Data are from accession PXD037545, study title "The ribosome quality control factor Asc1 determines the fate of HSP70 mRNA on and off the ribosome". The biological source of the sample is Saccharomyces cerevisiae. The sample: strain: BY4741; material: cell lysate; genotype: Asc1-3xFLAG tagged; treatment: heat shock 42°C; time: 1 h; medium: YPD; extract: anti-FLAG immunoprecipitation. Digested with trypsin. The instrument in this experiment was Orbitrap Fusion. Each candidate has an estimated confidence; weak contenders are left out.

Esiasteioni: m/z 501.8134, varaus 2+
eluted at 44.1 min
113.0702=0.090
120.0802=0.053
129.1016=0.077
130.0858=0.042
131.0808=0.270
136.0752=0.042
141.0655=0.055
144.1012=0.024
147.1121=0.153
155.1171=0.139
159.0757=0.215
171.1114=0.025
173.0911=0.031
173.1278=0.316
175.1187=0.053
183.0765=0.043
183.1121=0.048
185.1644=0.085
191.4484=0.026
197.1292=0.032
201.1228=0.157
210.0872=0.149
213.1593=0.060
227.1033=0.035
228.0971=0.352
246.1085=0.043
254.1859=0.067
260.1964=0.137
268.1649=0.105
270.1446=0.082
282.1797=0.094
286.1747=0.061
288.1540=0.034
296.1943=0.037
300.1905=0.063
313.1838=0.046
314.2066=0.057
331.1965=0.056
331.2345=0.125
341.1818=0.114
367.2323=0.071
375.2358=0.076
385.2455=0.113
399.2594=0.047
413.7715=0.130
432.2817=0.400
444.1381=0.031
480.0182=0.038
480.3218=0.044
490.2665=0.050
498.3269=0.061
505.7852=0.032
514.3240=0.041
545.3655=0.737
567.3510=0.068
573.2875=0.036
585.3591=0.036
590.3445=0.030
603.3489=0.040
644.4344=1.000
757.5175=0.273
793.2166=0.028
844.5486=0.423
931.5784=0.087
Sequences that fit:
1. ASSLVITALK	99%
Molecular formula: C45H83N11O14
Calculated mass: 1001.6121 Da
Precursor error: +0.2 ppm
Share of listed intensity explained: 79%
Bonds covered: 9 of 9
Protein: Large ribosomal subunit protein uL11A (RPL12A, P0CX53)
Position in protein: 77-86
Precursor neutral mass: 1001.612 Da
Peptide ends: one end was not made by the enzyme
Matched peaks:
113.0702=0.090 ?
120.0802=0.053 ?
129.1016=0.077 y1-H2O
130.0858=0.042 y1-NH3
131.0808=0.270 a2
136.0752=0.042 ?
141.0655=0.055 b2-H2O
144.1012=0.024 ?
147.1121=0.153 y1
155.1171=0.139 ?
159.0757=0.215 b2
171.1114=0.025 ?
173.0911=0.031 int. TA
173.1278=0.316 int. SL-CO
175.1187=0.053 ?
183.0765=0.043 ?
183.1121=0.048 int. SL-H2O
185.1644=0.085 int. LV-CO
191.4484=0.026 ?
197.1292=0.032 ?
201.1228=0.157 int. SL
210.0872=0.149 ?
213.1593=0.060 int. LV
227.1033=0.035 ?
228.0971=0.352 b3-H2O
246.1085=0.043 b3
254.1859=0.067 ?
260.1964=0.137 y2
268.1649=0.105 int. ITA-H2O
270.1446=0.082 int. SSL-H2O
282.1797=0.094 int. SLV-H2O
286.1747=0.061 int. ITA
288.1540=0.034 int. SSL
296.1943=0.037 ?
300.1905=0.063 int. SLV
313.1838=0.046 ?
314.2066=0.057 y3-NH3
331.1965=0.056 ?
331.2345=0.125 y3
341.1818=0.114 b4-H2O
367.2323=0.071 ?
375.2358=0.076 ?
385.2455=0.113 int. VITA
399.2594=0.047 int. ITAL
413.7715=0.130 y8-H2O++
432.2817=0.400 y4
444.1381=0.031 ?
480.0182=0.038 ?
480.3218=0.044 ?
490.2665=0.050 ?
498.3269=0.061 ?
505.7852=0.032 ?
514.3240=0.041 ?
545.3655=0.737 y5
567.3510=0.068 ?
573.2875=0.036 ?
585.3591=0.036 ?
590.3445=0.030 ?
603.3489=0.040 ?
644.4344=1.000 y6
757.5175=0.273 y7
793.2166=0.028 ?
844.5486=0.423 y8
931.5784=0.087 y9